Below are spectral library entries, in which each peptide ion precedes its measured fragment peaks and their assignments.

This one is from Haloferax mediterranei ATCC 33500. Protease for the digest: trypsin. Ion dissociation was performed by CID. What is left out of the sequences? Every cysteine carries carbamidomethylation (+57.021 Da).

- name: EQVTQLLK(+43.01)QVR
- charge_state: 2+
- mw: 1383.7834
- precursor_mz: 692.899
72.080 | 3121 V immonium; 129.065 | 4720;
147.076 | 2048; 175.120 | 8732 y1;
183.147 | 2011; 240.095 | 4401 b2-H2O;
258.107 | 9999 b2; 274.186 | 2957 y2;
285.150 | 1870; 311.170 | 4661;
339.162 | 6371 b3-H2O; 357.176 | 3086 b3;
402.242 | 8915 y3; 408.051 | 2115;
422.196 | 3427; 440.209 | 2909 b4-H2O;
507.290 | 1919; 509.302 | 2286;
514.808 | 3193 y8^2; 550.257 | 1993;
556.313 | 3736 b9^2; 564.850 | 2869;
568.268 | 4661 b5-H2O; 573.344 | 6484 y4;
662.389 | 4455; 671.396 | 3416;
675.384 | 1888; 675.871 | 2411;
681.358 | 5807 b6-H2O; 683.893 | 2132 p-H2O^2;
684.383 | 3320 p-NH3^2; 686.430 | 5077 y5;
688.424 | 1982; 699.361 | 1790 b6;
790.395 | 1997; 794.449 | 1842 b7-H2O;
799.511 | 3923 y6; 927.577 | 3067 y7;
1028.612 | 6178 y8; 1127.693 | 2423 y9
Reliability: 90%